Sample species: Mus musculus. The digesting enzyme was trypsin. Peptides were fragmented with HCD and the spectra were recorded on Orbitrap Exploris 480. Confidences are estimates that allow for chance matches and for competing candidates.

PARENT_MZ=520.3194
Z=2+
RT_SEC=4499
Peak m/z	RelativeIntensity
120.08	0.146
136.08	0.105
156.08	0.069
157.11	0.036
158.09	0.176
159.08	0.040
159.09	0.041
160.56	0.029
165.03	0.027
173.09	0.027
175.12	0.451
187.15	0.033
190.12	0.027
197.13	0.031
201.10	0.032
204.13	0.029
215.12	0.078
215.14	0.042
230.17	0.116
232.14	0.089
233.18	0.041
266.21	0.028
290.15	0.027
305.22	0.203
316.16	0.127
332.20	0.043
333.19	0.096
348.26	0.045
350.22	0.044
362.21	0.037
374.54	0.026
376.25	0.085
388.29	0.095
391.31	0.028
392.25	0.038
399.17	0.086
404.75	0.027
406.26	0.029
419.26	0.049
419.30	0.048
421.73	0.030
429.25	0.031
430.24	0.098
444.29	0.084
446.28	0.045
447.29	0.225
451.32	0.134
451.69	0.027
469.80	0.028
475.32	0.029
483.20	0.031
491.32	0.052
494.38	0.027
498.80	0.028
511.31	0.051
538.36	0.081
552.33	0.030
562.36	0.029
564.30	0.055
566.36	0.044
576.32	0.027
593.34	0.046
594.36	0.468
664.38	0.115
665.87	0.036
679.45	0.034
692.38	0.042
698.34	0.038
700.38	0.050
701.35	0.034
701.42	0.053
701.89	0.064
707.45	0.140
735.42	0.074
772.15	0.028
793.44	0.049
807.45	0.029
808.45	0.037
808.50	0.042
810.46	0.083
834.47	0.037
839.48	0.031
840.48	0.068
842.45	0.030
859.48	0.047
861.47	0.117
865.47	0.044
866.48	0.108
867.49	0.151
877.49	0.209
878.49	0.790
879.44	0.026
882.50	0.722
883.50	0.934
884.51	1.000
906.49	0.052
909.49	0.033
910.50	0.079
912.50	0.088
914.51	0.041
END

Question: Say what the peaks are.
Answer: 175.12 [y1]; 232.14 [y2]; 333.19 [y3]; 446.28 [y4]; 593.34 [y5]; 664.38 [y6]; 376.25 [b1]; 447.29 [b2]; 594.36 [b3]; 707.45 [b4]; 808.50 [b5]; 157.11 [y1-H2O]; 158.09 [y1-NH3]; 215.12 [y2-NH3]; 316.16 [y3-NH3]; 429.25 [y4-NH3]; 576.32 [y5-NH3]; 348.26 [a1]; 419.30 [a2]; 566.36 [a3]; 679.45 [a4]; 511.31 [parent-H2O 2+]; 332.20 [internal-AFL]; 362.21 [internal-FLT]; 120.08 [imm. F]; 305.22 [intact tag]

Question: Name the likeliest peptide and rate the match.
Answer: [TMTpro]-AAFLTGR
Conf.: confident

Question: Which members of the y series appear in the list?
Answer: y1, y2, y3, y4, y5 and y6.

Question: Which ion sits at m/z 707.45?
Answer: The peak at m/z 707.45 belongs to b4, i.e. the first 4 residues (AAFL), charge 1+.

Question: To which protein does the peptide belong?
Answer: Steryl-sulfatase (Sts, P50427), residues 88 to 94.